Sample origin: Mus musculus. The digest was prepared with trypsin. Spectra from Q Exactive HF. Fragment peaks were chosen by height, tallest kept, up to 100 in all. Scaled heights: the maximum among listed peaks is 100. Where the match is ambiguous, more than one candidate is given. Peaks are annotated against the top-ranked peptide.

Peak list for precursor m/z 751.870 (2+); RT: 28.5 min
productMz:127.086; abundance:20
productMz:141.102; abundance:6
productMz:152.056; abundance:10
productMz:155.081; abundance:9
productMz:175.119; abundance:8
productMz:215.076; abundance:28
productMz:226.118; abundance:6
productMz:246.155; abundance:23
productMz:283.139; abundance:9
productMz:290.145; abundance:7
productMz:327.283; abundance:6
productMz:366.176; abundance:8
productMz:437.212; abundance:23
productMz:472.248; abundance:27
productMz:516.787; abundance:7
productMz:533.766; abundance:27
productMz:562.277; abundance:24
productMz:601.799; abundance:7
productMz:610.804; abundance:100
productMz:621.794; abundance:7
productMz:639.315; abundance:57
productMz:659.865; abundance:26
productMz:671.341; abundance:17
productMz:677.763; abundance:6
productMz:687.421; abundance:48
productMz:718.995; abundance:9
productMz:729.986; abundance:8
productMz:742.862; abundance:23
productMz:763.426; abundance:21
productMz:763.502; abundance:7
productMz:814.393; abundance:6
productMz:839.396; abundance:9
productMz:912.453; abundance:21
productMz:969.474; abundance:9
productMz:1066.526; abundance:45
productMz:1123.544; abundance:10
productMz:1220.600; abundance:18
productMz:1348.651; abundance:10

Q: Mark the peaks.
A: 175.119 (y1 +R), 246.155 (y2 +A), 472.248 (y4 +PE), 671.341 (y7 +GAA), 912.453 (y10 +PGS), 969.474 (y11 +G), 1066.526 (y12 +P), 533.766 (y12++), 1123.544 (y13 +G), 562.277 (y13++), 1220.600 (y14 +P), 610.804 (y14++), 639.315 (y15++ +G), 1348.651 (y16 +A), 155.081 (b2 +GP), 226.118 (b3 +A), 283.139 (b4 +G), 437.212 (b6 +PG), 601.799 (y14-H2O++), 127.086 (a2), 742.862 (parent-H2O++)

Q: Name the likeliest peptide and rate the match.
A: GPAGPGPGPGSGAAPEAR, confident

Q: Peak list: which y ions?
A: y1, y2, y4, y7, y10, y11, y12, y13, y14, y15 and y16.

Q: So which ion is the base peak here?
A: m/z 610.804: y14++, the last 14 residues (PGPGPGSGAAPEAR), charge 2+.

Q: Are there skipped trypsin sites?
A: Zero missed sites.

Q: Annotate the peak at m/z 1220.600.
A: Ion y14 is the peak at m/z 1220.600: the last 14 residues (PGPGPGSGAAPEAR), charge 1+.